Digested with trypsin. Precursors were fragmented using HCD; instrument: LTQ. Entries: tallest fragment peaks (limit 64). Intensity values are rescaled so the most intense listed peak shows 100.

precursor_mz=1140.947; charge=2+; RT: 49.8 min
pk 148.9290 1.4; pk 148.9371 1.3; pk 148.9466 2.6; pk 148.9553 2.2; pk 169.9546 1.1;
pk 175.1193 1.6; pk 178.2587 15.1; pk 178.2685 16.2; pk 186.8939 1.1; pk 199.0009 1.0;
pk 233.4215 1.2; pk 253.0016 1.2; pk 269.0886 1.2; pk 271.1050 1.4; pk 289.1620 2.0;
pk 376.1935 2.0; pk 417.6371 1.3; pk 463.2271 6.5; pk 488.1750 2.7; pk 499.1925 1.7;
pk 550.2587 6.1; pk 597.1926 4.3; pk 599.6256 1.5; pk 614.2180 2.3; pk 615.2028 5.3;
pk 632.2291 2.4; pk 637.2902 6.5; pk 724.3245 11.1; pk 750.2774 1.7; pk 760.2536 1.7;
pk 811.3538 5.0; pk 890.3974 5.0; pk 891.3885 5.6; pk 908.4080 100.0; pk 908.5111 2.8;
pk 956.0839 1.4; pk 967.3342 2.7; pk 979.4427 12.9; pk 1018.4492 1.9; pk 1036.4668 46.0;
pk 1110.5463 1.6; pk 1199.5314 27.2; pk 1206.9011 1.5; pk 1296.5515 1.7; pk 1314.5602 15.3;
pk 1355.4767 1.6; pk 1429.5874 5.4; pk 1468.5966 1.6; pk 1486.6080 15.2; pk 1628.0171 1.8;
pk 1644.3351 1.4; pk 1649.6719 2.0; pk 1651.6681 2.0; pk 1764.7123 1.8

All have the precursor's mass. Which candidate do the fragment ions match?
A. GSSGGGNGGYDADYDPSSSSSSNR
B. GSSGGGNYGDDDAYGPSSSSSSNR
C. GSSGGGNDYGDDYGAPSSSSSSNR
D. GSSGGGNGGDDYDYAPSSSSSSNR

Which one? C, GSSGGGNDYGDDYGAPSSSSSSNR.

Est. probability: 99%
Ion assignments:
175.12	y1
289.16	y2
376.19	y3
463.23	y4
550.26	y5
637.29	y6
724.32	y7
811.35	y8
908.41	y9
979.44	y10
1036.47	y11
1199.53	y12
1314.56	y13
1429.59	y14
1486.61	y15
1649.67	y16
1764.71	y17
632.23	b8
967.33	b11
890.40	y9-H2O
891.39	y9-NH3
1018.45	y11-H2O
1296.55	y13-H2O
1468.60	y15-H2O
271.11	b4-H2O
499.19	b7-H2O
614.22	b8-H2O
615.20	b8-NH3
1355.48	b15-H2O